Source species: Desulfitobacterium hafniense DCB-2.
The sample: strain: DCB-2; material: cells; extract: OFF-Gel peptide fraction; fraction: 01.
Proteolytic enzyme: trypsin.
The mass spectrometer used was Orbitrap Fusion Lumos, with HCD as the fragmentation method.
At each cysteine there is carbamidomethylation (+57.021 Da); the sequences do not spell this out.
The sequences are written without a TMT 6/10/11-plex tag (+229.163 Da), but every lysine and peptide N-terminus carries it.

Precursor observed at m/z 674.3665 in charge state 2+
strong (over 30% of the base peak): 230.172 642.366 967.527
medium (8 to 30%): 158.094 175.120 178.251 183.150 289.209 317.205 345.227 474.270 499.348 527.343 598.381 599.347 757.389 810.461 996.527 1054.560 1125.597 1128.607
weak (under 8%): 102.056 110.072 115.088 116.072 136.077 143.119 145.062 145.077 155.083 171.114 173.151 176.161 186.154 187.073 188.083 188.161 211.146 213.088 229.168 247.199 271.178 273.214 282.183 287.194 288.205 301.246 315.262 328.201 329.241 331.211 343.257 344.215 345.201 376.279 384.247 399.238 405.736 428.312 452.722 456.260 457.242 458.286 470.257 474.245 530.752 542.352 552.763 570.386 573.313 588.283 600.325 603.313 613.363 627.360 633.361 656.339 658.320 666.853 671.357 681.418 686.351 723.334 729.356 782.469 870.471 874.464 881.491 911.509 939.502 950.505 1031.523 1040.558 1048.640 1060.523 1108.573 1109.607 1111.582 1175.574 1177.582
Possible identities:
1. SPIAM[+15.9949]EEGLR, secure
Modifications: oxidation on M5
Molecular formula: C54[13C]4H99N14[15N]O19S
Monoisotopic mass: 1346.7067 Da
Cleavages seen: 8 of 9
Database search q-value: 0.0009
Protein match: Elongation factor Tu (tuf, B8G1W4)
Protein positions: 371-380
Protein's organism: Desulfitobacterium hafniense
Peptide ends: one end was not made by the enzyme
Matched peaks:
precursor-CH4SO^2+	642.366
intact tag	230.172
y(9)-CH4SO	967.527
b(1)	317.205
y(1)	175.120
y(3)	345.227
b(4)	598.381
a(1)	289.209
a(3)	499.348
y(4)	474.270
b(3)	527.343
b(6)-CH4SO	810.461
y(1)-NH3	158.094
y(7)-CH4SO	757.389
b(8)-CH4SO	996.527
b(5)-CH4SO	681.418
b(7)-CH4SO	939.502
immonium E	102.056
y(3)-NH3	328.201
a(4)	570.386
y(8)-CH4SO	870.471
internal PIA	282.183
y(2)-NH3	271.178
y(5)	603.313
y(4)-H2O	456.260
y(6)-CH4SO	686.351
b(9)-CH4SO	1109.607
b(8)	1060.523
y(4)-NH3	457.242
y(9)	1031.523
y(2)	288.205
b(6)	874.464